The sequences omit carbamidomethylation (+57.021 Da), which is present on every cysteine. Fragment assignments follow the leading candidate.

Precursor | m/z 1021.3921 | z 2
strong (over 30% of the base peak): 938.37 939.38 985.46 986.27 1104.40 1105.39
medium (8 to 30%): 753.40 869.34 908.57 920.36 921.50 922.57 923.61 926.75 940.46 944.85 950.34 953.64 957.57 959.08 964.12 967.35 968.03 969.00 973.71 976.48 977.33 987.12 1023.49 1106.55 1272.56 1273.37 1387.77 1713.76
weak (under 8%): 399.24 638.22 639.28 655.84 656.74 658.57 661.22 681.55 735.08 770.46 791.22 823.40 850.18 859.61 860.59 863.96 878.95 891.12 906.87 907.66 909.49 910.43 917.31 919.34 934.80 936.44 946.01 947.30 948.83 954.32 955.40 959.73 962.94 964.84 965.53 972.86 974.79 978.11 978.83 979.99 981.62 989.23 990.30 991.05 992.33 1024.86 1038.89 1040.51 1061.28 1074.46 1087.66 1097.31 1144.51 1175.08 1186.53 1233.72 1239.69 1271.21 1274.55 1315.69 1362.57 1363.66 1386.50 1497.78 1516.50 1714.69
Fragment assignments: b10 = 938.37, y9 = 1104.40, b10 isotope = 939.38, y9 isotope = 1105.39, b10-H2O = 920.36, y11 = 1272.56, y15 = 1713.76, b8-NH3 = 753.40, y11 isotope = 1273.37, y15 isotope = 1714.69, b8 = 770.46, y12 = 1386.50, b7-H2O = 638.22, y6-H2O = 791.22, b13 = 1233.72
Candidates, best first: {"AGEAPTENPAPPTQQS(+79.97)S(+79.97)AE": 0.40, "AGEAPTENPAPPT(+79.97)QQSS(+79.97)AE": 0.30, "AGEAPTENPAPPT(+79.97)QQS(+79.97)SAE": 0.25}
Positional isomers that this scan does not fully resolve.
Protein match: Y-box-binding protein 3 (YBX3, P16989)

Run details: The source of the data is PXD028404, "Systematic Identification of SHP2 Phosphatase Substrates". Sample organism: Homo sapiens. The protein sample was treated with trypsin for digestion. Tandem mass spectra were obtained on LTQ Orbitrap Velos by means of CID fragmentation. Expect fragment mass errors of up to 0.5 m/z.